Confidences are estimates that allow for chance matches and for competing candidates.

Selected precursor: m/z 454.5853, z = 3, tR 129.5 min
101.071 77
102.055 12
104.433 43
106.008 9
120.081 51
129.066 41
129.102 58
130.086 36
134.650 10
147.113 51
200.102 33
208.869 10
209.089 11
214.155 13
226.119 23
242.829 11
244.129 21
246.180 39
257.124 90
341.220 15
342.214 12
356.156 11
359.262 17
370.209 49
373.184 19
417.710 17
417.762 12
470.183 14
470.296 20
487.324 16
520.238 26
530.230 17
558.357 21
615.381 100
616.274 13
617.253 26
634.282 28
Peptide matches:
1. DKFENIGAQLVK (prob. 99%)
Modified residues: none
Monoisotopic mass: 1360.7351 Da
Precursor mass error: -0.7 ppm
Bond coverage: 9 of 11
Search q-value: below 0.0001
Protein: Chaperonin GroEL (groEL, Q7WNS4)
Residues: 64-75
Organism: Bordetella bronchiseptica
Precursor neutral mass: 1360.734 Da
Order taken from the database: D1-K2, F3-E4
Matched peaks: 147.113 is y(1) +K, 246.180 is y(2) +V, 359.262 is y(3) +L, 487.324 is y(4) +Q, 558.357 is y(5) +A, 615.381 is y(6) +G, 244.129 is b(2) +DK, 520.238 is b(4) +FE, 634.282 is b(5) +N, 129.102 is y(1)-H2O, 130.086 is y(1)-NH3, 470.296 is y(4)-NH3, 226.119 is b(2)-H2O, 373.184 is b(3)-H2O, 616.274 is b(5)-H2O, 617.253 is b(5)-NH3, 129.066 is int GA, 200.102 is int AQ, 257.124 is int GAQ, 341.220 is int QLV, 370.209 is int IGAQ, 101.071 is immonium Q, 102.055 is immonium E, 120.081 is immonium F

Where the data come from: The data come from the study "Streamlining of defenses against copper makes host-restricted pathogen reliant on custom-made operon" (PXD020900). Origin (species): Bordetella bronchiseptica. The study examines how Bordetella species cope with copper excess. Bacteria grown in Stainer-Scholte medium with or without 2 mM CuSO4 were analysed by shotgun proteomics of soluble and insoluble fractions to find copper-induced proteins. Experimental condition: material: cells; medium: Stainer-Scholte medium. The peptides come from proteins digested with trypsin. Instrument = Q Exactive.